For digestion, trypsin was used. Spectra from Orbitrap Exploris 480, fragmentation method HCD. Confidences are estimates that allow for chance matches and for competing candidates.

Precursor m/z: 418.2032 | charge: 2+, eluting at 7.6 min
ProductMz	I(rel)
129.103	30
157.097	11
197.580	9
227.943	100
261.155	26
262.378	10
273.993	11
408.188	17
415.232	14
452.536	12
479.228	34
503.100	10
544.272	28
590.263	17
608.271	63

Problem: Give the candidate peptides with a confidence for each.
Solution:
- AGVEAM[Oxidation]NK: near certain

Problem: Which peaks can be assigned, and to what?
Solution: 129.103 -> y1-H2O, 261.155 -> y2, 408.188 -> y3, 415.232 -> y4-CH4SO, 479.228 -> y4, 544.272 -> y5-CH4SO, 590.263 -> y5-H2O, 608.271 -> y5